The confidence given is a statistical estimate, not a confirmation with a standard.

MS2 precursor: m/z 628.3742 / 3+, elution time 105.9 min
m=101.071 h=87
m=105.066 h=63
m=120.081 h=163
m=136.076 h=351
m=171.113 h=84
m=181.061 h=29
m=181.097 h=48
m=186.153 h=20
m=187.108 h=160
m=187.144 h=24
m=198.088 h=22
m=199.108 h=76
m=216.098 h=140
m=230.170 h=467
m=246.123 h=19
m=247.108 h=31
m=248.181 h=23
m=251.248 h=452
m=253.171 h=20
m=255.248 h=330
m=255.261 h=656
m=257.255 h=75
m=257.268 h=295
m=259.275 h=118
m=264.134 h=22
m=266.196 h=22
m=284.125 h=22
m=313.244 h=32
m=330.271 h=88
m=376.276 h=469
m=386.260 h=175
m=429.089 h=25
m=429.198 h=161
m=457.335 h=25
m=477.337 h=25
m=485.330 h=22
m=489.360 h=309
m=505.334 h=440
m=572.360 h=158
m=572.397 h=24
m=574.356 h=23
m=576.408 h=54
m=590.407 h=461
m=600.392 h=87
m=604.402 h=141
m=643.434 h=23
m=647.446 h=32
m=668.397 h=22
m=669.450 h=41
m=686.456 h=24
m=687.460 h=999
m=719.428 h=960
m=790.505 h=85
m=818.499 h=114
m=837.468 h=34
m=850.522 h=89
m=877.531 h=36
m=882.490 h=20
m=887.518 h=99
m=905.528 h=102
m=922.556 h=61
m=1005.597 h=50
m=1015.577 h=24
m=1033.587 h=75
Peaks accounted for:
m/z 376.276: y(1)
m/z 489.360: y(2)
m/z 590.407: y(3)
m/z 687.460: y(4)
m/z 850.522: y(5)
m/z 505.334: b(2)
m/z 253.171: b(2)^2
m/z 604.402: b(3)
m/z 719.428: b(4)
m/z 818.499: b(5)
m/z 905.528: b(6)
m/z 1033.587: b(7)
m/z 572.397: y(3)-H2O
m/z 669.450: y(4)-H2O
m/z 887.518: b(6)-H2O
m/z 1015.577: b(7)-H2O
m/z 477.337: a(2)
m/z 576.408: a(3)
m/z 790.505: a(5)
m/z 877.531: a(6)
m/z 1005.597: a(7)
m/z 171.113: internal PT-CO
m/z 181.097: internal PT-H2O
m/z 187.108: internal VS
m/z 198.088: internal SQ-H2O
m/z 199.108: internal PT
m/z 216.098: internal SQ
m/z 457.335: internal K[+229.1629]V
m/z 572.360: internal K[+229.1629]VD
m/z 101.071: imm. Q
m/z 120.081: imm. F
m/z 136.076: imm. Y
m/z 230.170: intact tag
Candidate: FK[+229.1629]VDVSQYPTIK[+229.1629]
Est. probability: 0.99
Other possibilities: none
Mods: a TMT 6/10/11-plex tag on K2 and a TMT 6/10/11-plex tag on K12
Elemental formula: C83[13C]8H145N17[15N]2O23
Calculated monoisotopic mass: 1882.0970 Da
Precursor error: +2.0 ppm
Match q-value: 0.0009
Organism: Cyprinodon variegatus
Measured neutral mass: 1882.101 Da

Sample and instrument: Sample source (organism): Cyprinodon variegatus. Recorded for this sample: run type: fraction series; material: liver; sex: male; TMT mix: 5 ethinyl estradiol 100 ng/L pools and 5 solvent control (DMSO) pools; time: 7 days exposure. Cleavage enzyme: trypsin. Run on LTQ Orbitrap Elite.